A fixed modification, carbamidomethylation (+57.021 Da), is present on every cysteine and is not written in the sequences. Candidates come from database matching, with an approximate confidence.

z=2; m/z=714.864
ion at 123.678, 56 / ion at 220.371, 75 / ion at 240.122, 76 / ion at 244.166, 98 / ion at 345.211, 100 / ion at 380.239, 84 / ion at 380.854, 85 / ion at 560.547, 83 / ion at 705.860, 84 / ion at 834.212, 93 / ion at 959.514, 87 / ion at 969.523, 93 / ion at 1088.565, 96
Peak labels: 244.166 [y2+], 345.211 [y3+], 705.860 [parent-H2O++], 959.514 [y9+], 1088.565 [y10+]
First choice: KPDEPTSTIDTPK
Assignment confidence: 0.90
Modified residues: none | Chemical formula: C61H101N15O24 | Theoretical neutral mass: 1427.7144 Da | Intensity explained: 42% | Protein: ADP-ribosylation factor-binding protein GGA2 isoform X1 (LOC113501700, A0A7E5WDF8) | Position in protein: 450-462 | Protein's organism: Trichoplusia ni

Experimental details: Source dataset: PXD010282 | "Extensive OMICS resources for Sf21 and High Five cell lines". The study covers Spodoptera frugiperda and Trichoplusia ni. Conditions of this sample: strain: High Five; material: cells; extract: tryptic peptides, high pH reversed-phase prefractionated; method: MaxQuant Andromeda peak list, HCD FTMS. Proteolysis: trypsin. Processing: isotope clusters collapsed and converted to charge 1; other peaks left as measured.